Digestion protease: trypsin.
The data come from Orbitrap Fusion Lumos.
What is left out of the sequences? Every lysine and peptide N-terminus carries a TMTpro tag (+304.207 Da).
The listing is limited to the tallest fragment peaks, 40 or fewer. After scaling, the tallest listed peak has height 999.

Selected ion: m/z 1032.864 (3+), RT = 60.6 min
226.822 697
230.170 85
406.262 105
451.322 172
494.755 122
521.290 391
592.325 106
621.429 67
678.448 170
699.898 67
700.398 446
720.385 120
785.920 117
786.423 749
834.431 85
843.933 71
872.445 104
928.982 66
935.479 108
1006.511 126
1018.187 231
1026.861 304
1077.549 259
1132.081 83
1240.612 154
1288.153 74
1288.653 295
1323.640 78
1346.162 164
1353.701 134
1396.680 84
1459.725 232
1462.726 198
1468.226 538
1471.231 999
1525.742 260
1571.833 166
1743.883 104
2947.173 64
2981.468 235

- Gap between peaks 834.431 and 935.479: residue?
  A gap of 101.048 fits threonine (T), residue mass 101.048.

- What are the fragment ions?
  451.322 -> y1, 621.429 -> y3, 678.448 -> y4, 700.398 -> y10++, 1571.833 -> y12, 786.423 -> y12++, 843.933 -> y13++, 1743.883 -> y14, 872.445 -> y14++, 928.982 -> y15++, 1132.081 -> y19++, 1288.653 -> y22++, 1346.162 -> y23++, 406.262 -> b1, 521.290 -> b2, 592.325 -> b3, 720.385 -> b4, 834.431 -> b5, 935.479 -> b6, 1006.511 -> b7, 1077.549 -> b8, 1240.612 -> b9, 1353.701 -> b10, 1525.742 -> b12, 1323.640 -> b23++, 1026.861 -> precursor-H2O+++

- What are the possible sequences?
  TDAQNTAAYIGN(deam)GDRAETYTGGLK - 99%

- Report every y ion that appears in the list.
  y1, y3, y4, y10, y12, y13, y14, y15, y19, y22 and y23.